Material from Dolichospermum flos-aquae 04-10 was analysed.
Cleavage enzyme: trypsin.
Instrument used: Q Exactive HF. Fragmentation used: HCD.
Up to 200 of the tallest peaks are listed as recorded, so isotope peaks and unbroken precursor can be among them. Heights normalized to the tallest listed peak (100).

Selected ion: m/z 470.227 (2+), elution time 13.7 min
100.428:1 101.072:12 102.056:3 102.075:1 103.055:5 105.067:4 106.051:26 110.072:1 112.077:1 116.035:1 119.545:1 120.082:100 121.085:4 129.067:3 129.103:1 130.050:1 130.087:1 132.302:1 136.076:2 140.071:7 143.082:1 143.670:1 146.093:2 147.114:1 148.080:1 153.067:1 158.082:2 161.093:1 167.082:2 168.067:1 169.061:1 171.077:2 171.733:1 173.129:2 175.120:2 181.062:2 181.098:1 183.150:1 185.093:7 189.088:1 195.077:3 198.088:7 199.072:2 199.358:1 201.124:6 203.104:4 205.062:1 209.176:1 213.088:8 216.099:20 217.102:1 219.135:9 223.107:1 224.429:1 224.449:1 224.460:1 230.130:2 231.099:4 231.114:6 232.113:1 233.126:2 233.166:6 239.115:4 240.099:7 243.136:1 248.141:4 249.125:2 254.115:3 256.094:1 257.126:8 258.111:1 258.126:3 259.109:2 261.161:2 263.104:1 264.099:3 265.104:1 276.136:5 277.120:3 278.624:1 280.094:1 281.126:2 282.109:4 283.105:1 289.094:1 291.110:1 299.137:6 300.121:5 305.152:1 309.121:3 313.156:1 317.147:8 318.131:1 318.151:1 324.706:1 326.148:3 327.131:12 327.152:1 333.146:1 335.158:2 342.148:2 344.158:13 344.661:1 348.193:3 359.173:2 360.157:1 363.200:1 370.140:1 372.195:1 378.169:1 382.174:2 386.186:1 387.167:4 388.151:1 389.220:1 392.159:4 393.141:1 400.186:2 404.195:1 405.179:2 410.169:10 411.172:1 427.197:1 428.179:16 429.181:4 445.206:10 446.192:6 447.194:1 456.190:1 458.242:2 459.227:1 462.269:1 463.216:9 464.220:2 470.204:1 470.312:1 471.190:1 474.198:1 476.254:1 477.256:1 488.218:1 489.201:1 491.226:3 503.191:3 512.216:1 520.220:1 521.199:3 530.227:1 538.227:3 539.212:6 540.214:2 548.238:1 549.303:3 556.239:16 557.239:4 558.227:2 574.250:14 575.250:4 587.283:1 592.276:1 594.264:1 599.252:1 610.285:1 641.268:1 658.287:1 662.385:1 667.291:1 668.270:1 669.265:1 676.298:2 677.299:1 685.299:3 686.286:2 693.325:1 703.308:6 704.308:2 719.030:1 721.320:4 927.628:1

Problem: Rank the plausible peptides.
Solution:
1) ETSQQFLS: 0.98

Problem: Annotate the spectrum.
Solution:
y1+ 106.051
y2+ 219.135
b2+ 231.099
b3+ 318.131
b4+ 446.192
b5+ 574.250
b6+ 721.320
y2-H2O+ 201.124
y3-H2O+ 348.193
y4-H2O+ 476.254
b2-H2O+ 213.088
b3-H2O+ 300.121
b4-H2O+ 428.179
b5-H2O+ 556.239
b6-H2O+ 703.308
a1+ 102.056
a2+ 203.104
a6+ 693.325
TS-CO internal 161.093
TS-H2O internal 171.077
TS internal 189.088
SQ-H2O internal 198.088
SQ internal 216.099
FL-CO internal 233.166
QF-CO internal 248.141
QQ internal 257.126
FL internal 261.161
QF internal 276.136
TSQ-H2O internal 299.137
TSQ internal 317.147
SQQ-H2O internal 326.148
SQQ internal 344.158
QFL internal 389.220
QQF internal 404.195
TSQQ internal 445.206
SQQF internal 491.226
imm(Q) 101.072
imm(F) 120.082
imm(Q) 13C 102.075
imm(F) 13C 121.085
SQ internal 13C 217.102
TSQ internal 13C 318.151
SQQ-H2O internal 13C 327.152
b4-H2O+ 13C 429.181
b4+ 13C 447.194
y4-H2O+ 13C 477.256
b5-H2O+ 13C 557.239
b5+ 13C 575.250
b6-H2O+ 13C 704.308

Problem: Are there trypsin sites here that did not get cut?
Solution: Zero missed sites.

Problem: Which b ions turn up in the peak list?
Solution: b2, b3, b4, b5 and b6.

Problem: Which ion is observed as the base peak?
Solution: That peak, m/z 120.082, is imm(F): the immonium ion of phenylalanine.

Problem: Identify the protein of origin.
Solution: Gas vesicle protein GvpC (gvpC, A0ACC7S114), residues 57 to 64.